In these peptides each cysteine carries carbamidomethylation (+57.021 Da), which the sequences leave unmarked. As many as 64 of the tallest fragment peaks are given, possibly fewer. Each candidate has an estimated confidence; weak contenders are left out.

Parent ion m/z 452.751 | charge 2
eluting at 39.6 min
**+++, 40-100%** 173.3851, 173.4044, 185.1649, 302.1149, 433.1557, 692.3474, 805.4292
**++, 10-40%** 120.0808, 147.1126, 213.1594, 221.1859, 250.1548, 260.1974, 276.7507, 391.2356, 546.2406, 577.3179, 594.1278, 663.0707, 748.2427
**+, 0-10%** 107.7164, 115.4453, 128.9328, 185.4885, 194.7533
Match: VIDWMIK (prob. 0.99)
Chemical formula: C43H69N9O10S; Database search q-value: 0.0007; From protein: Chaperone protein DnaK (dnaK, A0A0D8FY77); Residues: 208-214; Species: Ferrimicrobium acidiphilum; Precursor neutral mass: 903.487 Da; Residues whose order the peaks leave open: none
Peaks accounted for:
y1: 147.1126
a2: 185.1649
b2: 213.1594
y2: 260.1974
int(DW): 302.1149
y3: 391.2356
int(DWM): 433.1557
int(IDWM): 546.2406
y4: 577.3179
y5: 692.3474
y6: 805.4292

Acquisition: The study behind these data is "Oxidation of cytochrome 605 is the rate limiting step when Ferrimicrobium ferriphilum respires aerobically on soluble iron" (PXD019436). Sampled organism(s): Ferrimicrobium acidiphilum DSM 19497. Recorded for this sample: run type: fraction series; strain: DSM 19497; material: cells; fraction: basic reverse phase fraction 02. Peptides were generated by digestion with trypsin. Precursors were fragmented using HCD; instrument: Orbitrap Fusion.